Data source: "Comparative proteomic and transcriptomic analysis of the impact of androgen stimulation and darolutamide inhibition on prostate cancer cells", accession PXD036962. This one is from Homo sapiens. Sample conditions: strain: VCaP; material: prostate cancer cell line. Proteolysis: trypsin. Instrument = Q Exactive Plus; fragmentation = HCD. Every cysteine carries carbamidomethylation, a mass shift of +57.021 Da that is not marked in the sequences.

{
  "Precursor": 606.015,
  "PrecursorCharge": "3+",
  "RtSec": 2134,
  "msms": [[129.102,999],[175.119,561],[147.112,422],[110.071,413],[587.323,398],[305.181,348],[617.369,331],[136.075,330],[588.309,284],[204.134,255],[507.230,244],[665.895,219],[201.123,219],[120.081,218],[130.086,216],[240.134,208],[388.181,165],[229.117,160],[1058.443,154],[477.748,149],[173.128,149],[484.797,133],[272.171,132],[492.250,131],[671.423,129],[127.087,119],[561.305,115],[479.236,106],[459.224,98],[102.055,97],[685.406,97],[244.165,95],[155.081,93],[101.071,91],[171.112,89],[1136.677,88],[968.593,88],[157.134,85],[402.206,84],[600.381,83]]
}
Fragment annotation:
102.055  imm E
175.119  y1
201.123  a2
229.117  b2
484.797  y9(2+)
600.381  y5
617.369  y12(2+)
665.895  y13(2+)
671.423  y6
968.593  y9
1136.677  y11
Candidate peptides:
* VEEKPPPAPSIATKPVR - 0.99
Mods: none; Calculated mass: 1815.0254 Da; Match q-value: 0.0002; Source protein: Protein PRRC2C (PRRC2C, Q9Y520); Taxon: Homo sapiens; Observed mass: 1815.023 Da; Order taken from the database: V1-E2, E3-K4, P7-A8, P9-I11, T13-V16